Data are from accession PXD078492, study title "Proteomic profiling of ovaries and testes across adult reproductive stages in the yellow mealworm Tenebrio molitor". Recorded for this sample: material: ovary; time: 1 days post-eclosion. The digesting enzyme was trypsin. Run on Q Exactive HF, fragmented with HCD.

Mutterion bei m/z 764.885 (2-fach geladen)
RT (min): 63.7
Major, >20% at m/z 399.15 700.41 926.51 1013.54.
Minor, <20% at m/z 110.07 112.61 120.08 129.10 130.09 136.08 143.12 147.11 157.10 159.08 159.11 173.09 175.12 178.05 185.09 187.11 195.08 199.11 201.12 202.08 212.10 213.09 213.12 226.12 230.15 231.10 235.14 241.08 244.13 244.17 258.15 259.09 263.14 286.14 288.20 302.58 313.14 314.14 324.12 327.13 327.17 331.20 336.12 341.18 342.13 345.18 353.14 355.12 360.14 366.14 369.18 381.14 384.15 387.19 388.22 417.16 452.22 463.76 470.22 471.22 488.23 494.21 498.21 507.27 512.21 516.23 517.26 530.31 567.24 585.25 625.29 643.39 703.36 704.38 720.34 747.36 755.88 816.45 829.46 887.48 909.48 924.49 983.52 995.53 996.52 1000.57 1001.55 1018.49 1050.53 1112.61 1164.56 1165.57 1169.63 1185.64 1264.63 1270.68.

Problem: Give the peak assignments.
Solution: y1 +R 175.12, y2 +L 288.20, y4 +NQ 530.31, y5 +I 643.39, y6 +G 700.41, y7 +E 829.46, y8 +P 926.51, y8^2 463.76, y9 +S 1013.54, y9^2 507.27, y10 +V 1112.61, y11 +G 1169.63, y12 +T 1270.68, b2 +EE 259.09, b3 +T 360.14, b4 +G 417.16, b5 +V 516.23, y8-NH3 909.48, y9-H2O 995.53, y9-NH3 996.52, b2-H2O 241.08, b3-H2O 342.13, b4-H2O 399.15, a2 231.10, a5 488.23, parent-H2O^2 755.88, GV-CO internal 129.10, GV internal 157.10, TG internal 159.08, VS-CO internal 159.11, SP internal 185.09, VS internal 187.11, GVS-H2O internal 226.12, GVS internal 244.13, TGV internal 258.15, SPE internal 314.14, GVSP internal 341.18, TGVS internal 345.18, ETGV internal 387.19

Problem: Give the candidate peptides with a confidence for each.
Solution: {"EETGVSPEGINQLR": "99%"}